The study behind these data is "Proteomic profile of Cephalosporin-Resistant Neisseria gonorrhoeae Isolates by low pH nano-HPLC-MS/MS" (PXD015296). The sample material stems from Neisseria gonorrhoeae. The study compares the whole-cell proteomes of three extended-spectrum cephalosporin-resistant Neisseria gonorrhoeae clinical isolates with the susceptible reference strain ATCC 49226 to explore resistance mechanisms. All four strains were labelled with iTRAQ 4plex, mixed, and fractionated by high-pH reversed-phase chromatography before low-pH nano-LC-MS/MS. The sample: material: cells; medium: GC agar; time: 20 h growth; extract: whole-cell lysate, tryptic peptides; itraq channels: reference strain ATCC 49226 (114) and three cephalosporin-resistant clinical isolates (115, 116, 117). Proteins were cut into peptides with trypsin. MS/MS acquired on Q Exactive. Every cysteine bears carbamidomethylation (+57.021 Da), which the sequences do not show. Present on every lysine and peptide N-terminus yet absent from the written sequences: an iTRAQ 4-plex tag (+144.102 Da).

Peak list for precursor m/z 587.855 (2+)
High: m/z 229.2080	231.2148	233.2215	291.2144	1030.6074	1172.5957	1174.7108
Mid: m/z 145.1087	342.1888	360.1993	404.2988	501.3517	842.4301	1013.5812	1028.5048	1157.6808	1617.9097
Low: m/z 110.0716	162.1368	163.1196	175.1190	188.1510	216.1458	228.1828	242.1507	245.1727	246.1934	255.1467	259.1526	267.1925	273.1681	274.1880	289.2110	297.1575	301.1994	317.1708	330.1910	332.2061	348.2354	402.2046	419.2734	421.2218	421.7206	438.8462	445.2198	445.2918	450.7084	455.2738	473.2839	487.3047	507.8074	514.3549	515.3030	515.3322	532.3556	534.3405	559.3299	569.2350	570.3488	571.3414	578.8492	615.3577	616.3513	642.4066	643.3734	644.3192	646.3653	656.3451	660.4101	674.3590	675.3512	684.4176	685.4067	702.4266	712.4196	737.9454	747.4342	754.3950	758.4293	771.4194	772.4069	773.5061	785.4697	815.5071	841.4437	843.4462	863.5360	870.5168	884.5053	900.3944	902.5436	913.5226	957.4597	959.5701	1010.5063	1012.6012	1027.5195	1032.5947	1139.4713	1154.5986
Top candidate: AGSLNSPLK
Probability: 0.99
Modified residues: only the fixed ones
Calculated monoisotopic mass: 1173.6961 Da
Intensity explained: 36%
Backbone bonds with an ion: 7 of 8
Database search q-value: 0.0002
Measured neutral mass: 1173.695 Da
Annotated peaks: 1174.7108: p, 291.2144: y1, 501.3517: y3, 145.1087: intact tag, 404.2988: y2, 360.1993: b3, 342.1888: b3-18, 188.1510: a1, 959.5701: y8, 674.3590: b6, 273.1681: b2, 702.4266: y5, 216.1458: b1, 902.5436: y7, 455.2738: b4-18, 656.3451: b6-18, 332.2061: a3, 578.8492: p-18^2, 473.2839: b4, 646.3653: a6, 445.2918: a4, 815.5071: y6, 245.1727: a2, 684.4176: y5-18, 274.1880: y1-17, 685.4067: y5-17